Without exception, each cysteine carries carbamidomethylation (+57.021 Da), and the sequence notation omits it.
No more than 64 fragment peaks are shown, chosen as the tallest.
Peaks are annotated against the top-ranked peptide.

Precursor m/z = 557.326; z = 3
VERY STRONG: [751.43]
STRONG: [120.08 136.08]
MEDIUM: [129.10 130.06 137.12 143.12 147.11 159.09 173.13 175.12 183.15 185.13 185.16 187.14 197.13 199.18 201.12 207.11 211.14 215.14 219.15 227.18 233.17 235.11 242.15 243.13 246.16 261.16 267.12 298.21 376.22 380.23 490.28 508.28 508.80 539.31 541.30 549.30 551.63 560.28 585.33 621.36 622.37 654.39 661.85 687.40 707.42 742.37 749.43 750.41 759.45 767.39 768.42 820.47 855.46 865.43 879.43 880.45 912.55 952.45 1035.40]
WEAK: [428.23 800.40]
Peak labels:
298.21: y2
541.30: y4
654.39: y5
751.43: y6
376.22: y6(2+)
185.13: b2
508.28: b5
749.43: b7
820.47: b8
508.80: b10(2+)
622.37: y11-H2O(2+)
490.28: b5-H2O
Best hit: ALHSVLQAVPLNELR[Label:13C(6)15N(4)]
Chance of being right: 0.99
Mods: a heavy SILAC label on R15 | Elemental formula: C68[13C]6H126N18[15N]4O21 | Theoretical neutral mass: 1668.9551 Da | Share of listed intensity explained: 30% | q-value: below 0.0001 | Protein: 26S proteasome non-ATPase regulatory subunit 5 (PSMD5, Q16401) | Position in protein: 24-38 | Species: Homo sapiens | Observed mass: 1668.956 Da

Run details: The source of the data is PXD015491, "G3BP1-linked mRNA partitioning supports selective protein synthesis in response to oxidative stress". Taxon: Homo sapiens. The study asks how the stress granule nucleator G3BP1 partitions mRNAs and proteins under arsenite-induced oxidative stress in prostate cancer PC-3 cells. For proteomics, APEX proximity labelling compared heavy SILAC cells expressing APEX-G3BP1 with light SILAC cells expressing empty APEX vector, with or without arsenite. Biotinylated proteins were pulled down with streptavidin and the light and heavy samples were mixed per run. The sample: strain: PC-3; material: cells; extract: streptavidin pull-down of APEX-biotinylated proteins; silac mix: light empty-vector APEX control and heavy APEX-G3BP1. Proteins were proteolysed with trypsin. The measurements used Orbitrap Fusion Lumos as the mass spectrometer and HCD for fragmentation.